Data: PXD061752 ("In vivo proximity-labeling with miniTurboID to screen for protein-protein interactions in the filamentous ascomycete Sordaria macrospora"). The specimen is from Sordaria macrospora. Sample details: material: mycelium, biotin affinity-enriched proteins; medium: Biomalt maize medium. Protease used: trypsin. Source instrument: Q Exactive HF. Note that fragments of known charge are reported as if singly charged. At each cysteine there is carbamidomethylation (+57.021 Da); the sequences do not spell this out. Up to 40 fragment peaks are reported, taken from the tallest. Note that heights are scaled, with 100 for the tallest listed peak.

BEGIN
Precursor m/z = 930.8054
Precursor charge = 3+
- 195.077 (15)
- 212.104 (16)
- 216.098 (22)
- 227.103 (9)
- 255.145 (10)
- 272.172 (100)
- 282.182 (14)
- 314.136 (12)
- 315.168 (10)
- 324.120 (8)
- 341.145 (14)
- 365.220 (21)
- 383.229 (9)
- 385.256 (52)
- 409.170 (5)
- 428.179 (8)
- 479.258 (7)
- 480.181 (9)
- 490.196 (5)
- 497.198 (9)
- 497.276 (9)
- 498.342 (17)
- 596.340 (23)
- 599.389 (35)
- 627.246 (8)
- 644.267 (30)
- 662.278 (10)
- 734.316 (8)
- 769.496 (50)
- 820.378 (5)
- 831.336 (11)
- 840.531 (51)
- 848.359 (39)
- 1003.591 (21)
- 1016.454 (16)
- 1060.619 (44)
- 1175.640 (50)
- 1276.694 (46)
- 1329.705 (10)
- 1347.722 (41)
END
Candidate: NPESSFWPAITNVATN[Deamidated]GYAGLTIIPR
Reliability: very strong
Modified residues: deamidation on N16 | Theoretical neutral mass: 2789.4024 Da | Precursor mass error: -2.9 ppm | Explained intensity: 93% | Protein match: Extracellular serine-rich protein (SMACR_08770, A0A8S8ZLK9) | Location: 473-498 | Taxon: Sordaria macrospora | Observed mass: 2789.394 Da | Residues the ladder does not order: N1-P2, S5-F6, P8-A9, I10-V13, G20-L21, P25-R26
Labelled peaks:
| m/z | ion |
|---|---|
| 272.17 | y_2 |
| 385.26 | y_3 |
| 840.53 | y_8 |
| 769.50 | y_7 |
| 1175.64 | y_11 |
| 1276.69 | y_12 |
| 1060.62 | y_10 |
| 1347.72 | y_13 |
| 848.36 | b_7 |
| 599.39 | y_5 |
| 644.27 | b_6-H2O |
| 596.34 | internal PAITNV |
| 216.10 | internal TN |
| 1003.59 | y_9 |
| 498.34 | y_4 |
| 1016.45 | b_9 |
| 212.10 | b_2 |
| 195.08 | b_2-NH3 |
| 282.18 | internal PAI |
| 341.15 | b_3 |
| 314.14 | internal PES |
| 831.34 | b_7-NH3 |
| 315.17 | internal TNV |
| 662.28 | b_6 |
| 255.15 | y_2-NH3 |
| 1329.71 | y_13-H2O |
| 497.28 | internal PAITN |
| 497.20 | b_5-H2O |
| 227.10 | internal PE |
| 383.23 | internal PAIT |
| 734.32 | internal PESSFW |
| 324.12 | b_3-NH3 |
| 428.18 | b_4 |